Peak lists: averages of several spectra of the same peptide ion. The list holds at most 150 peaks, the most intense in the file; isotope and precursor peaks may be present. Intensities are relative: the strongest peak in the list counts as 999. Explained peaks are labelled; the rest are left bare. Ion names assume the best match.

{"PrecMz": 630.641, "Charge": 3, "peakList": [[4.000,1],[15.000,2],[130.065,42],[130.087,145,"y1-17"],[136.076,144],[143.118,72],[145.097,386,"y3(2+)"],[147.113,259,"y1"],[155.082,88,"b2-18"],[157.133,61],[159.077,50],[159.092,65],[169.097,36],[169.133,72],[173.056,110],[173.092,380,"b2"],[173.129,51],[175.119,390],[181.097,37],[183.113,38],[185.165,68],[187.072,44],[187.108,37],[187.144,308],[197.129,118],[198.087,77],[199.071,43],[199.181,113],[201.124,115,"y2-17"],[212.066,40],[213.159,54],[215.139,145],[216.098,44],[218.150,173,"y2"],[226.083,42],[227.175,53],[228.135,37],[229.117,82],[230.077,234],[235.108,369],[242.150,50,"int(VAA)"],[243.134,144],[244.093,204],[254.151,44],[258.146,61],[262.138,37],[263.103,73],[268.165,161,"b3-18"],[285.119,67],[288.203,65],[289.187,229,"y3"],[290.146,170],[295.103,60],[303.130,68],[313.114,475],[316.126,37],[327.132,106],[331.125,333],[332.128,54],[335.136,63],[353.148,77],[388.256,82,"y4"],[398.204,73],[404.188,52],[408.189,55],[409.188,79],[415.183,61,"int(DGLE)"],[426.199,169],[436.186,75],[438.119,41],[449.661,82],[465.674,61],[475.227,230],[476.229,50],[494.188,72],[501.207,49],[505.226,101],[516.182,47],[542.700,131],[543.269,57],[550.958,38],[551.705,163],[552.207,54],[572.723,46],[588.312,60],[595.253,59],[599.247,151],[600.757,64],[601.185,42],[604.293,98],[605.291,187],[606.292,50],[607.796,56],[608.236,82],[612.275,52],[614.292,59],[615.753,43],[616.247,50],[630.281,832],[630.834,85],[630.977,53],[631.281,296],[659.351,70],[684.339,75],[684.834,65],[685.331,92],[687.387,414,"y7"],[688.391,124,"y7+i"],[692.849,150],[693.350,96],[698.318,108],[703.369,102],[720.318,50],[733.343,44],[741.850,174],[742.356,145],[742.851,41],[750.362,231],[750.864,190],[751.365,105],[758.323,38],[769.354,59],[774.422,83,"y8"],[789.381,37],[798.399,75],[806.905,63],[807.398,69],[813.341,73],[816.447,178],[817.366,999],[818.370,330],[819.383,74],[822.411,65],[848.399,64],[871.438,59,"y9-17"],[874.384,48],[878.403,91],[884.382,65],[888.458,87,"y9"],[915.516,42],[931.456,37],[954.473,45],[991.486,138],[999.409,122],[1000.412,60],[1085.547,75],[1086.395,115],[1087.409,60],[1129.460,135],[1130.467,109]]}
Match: ATIDGLENM[Carbamidomethyl]NSPAMVAAK
Match probability: 85%
Modifications: carbamidomethylation on M9 | Elemental formula: C78H132N22O28S2 | Calculated mass: 1888.9023 Da | Backbone bonds with an ion: 8 of 17 | Order taken from the database: A1-T2, I3-M9, P12-M14

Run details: organism=Escherichia coli. Fragmentation: HCD.